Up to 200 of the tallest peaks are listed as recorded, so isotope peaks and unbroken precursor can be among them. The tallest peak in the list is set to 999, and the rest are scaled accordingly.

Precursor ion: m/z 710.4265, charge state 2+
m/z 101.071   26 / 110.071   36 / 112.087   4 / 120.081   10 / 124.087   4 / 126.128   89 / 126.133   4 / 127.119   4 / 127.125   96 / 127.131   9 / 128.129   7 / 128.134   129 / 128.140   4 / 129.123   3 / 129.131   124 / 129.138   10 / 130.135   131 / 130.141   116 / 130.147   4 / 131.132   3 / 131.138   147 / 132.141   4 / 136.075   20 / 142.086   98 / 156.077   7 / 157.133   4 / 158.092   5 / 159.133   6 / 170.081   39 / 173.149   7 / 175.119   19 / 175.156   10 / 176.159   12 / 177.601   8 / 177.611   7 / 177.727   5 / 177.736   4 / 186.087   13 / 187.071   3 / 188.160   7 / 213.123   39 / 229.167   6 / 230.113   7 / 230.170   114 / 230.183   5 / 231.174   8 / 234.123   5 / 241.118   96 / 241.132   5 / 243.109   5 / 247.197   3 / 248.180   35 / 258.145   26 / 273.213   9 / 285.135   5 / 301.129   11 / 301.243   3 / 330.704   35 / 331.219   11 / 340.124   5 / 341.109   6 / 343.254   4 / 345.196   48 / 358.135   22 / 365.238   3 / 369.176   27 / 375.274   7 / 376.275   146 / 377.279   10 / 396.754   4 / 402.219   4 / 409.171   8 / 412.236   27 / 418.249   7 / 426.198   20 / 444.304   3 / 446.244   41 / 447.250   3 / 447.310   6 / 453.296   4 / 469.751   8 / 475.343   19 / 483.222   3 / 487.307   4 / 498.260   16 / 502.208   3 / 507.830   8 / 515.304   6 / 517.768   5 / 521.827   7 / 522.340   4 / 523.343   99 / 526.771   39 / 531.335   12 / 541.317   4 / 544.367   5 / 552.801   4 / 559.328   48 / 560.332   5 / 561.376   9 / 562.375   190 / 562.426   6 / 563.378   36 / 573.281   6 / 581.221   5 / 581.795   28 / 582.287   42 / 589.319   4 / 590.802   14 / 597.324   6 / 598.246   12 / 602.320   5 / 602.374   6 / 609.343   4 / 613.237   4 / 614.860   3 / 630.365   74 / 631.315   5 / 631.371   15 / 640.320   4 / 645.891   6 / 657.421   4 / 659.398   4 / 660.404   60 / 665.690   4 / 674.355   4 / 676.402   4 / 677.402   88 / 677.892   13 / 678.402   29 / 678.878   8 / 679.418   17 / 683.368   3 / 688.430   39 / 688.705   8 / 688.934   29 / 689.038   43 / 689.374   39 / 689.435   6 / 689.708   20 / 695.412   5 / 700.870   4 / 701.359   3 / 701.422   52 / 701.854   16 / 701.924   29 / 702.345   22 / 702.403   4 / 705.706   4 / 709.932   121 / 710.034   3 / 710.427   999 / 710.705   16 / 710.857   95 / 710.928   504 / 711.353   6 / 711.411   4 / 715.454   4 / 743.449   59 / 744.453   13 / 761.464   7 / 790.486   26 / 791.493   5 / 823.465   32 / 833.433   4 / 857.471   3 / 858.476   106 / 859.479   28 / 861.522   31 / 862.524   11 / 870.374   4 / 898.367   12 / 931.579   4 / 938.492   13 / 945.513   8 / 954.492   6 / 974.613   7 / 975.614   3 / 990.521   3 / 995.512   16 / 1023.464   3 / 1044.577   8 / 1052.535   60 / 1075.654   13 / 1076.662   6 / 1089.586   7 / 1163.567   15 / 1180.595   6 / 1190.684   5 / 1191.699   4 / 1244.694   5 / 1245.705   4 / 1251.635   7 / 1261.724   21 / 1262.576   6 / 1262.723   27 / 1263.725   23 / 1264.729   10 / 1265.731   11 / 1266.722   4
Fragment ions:
126.128  tag reporter
126.133  tag reporter
127.119  tag reporter
127.125  tag reporter
127.131  tag reporter
128.129  tag reporter
128.134  tag reporter
128.140  tag reporter
129.131  tag reporter
129.138  tag reporter
130.135  tag reporter
130.141  tag reporter
130.147  tag reporter
131.132  tag reporter
131.138  tag reporter
132.141  tag reporter iso1
230.170  whole tag
231.174  whole tag iso1
345.196  b1
376.275  y1
377.279  y1 iso1
418.249  a2
446.244  b2
447.250  b2 iso1
475.343  y2
531.335  a3
541.317  b3-H2O
544.367  y3-H2O
559.328  b3
560.332  b3 iso1
562.375  y3
563.378  y3 iso1
602.374  a4
630.365  b4
631.371  b4 iso1
677.402  y4
678.402  y4 iso1
701.422  precursor-H2O++
701.924  precursor-H2O++ iso1
710.427  precursor++
710.928  precursor++ iso1
715.454  a5
743.449  b5
744.453  b5 iso1
790.486  y5
791.493  y5 iso1
858.476  b6
859.479  b6 iso1
861.522  y6
862.524  y6 iso1
945.513  b7
974.613  y7
975.614  y7 iso1
1044.577  b8
1075.654  y8
1076.662  y8 iso1
Top hit: (+229.16)-DTIAIDSVK(+229.16) (0.99)
Share of listed intensity explained: 64% | Neutral mass: 1418.838 Da | Stretches of unproven order: none

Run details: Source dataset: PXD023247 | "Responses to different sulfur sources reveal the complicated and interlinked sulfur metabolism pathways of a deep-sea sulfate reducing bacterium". Origin (species): Oceanidesulfovibrio marinus. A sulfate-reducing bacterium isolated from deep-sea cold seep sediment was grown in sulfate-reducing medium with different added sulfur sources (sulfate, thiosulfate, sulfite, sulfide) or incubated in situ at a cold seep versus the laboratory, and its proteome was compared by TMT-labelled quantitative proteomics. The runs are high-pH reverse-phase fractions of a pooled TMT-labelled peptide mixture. Sample details: run type: fraction series; strain: CS1; material: cells. Proteins were proteolysed with trypsin. The peptide ions were fragmented by HCD; the mass spectrometer was Q Exactive Plus.